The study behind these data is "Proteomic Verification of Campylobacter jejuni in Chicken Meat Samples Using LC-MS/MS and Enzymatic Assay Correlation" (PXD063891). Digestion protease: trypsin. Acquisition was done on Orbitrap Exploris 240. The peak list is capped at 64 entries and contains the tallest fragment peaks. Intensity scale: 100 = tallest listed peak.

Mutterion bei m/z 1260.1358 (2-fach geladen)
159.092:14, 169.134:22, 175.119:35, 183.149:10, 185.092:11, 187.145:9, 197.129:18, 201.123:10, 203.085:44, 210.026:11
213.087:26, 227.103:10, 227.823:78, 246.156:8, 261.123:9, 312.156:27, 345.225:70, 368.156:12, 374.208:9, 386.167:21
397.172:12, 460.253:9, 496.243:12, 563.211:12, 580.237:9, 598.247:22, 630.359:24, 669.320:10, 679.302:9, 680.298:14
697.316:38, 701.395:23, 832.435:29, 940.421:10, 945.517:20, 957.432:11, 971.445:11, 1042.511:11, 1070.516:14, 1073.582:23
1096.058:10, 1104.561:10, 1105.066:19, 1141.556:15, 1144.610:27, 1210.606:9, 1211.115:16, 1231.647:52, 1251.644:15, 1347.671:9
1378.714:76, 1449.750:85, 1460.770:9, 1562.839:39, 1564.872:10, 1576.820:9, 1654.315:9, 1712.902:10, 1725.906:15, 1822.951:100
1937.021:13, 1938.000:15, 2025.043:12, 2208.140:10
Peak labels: [(175.12, "y1"), (345.23, "y3"), (460.25, "y4"), (630.36, "y6"), (701.40, "y7"), (832.44, "y8"), (945.52, "y9"), (1073.58, "y10"), (1144.61, "y11"), (1231.65, "y12"), (1378.71, "y13"), (1449.75, "y14"), (1562.84, "y15"), (1725.91, "y16"), (1822.95, "y17"), (1937.02, "y18"), (2208.14, "y21"), (1104.56, "y21++"), (1210.61, "y23++"), (197.13, "b2"), (312.16, "b3"), (496.24, "b5"), (697.32, "b7"), (957.43, "b9"), (1070.52, "b10"), (1141.56, "b11"), (1096.06, "y21-NH3++"), (679.30, "b7-H2O"), (680.30, "b7-NH3"), (169.13, "a2"), (669.32, "a7"), (185.09, "int(PS)"), (203.09, "int(MA)"), (213.09, "int(PD)"), (261.12, "int(PY)"), (374.21, "int(PYL)"), (386.17, "int(PSSN)"), (397.17, "int(PDPS)"), (598.25, "int(PDPSSN)"), (1105.07, "y21++ M+1"), (1211.12, "y23++ M+1")]
Possible identities: {"VPDPSSNPYLAFSAQLMAGLDGIR": "very strong, 99%"}
Modifications: none
Explained intensity: 77%
Cleavages seen: 20 of 23
Precursor neutral mass: 2518.257 Da
Order taken from the database: P4-S5, G19-L20, G22-I23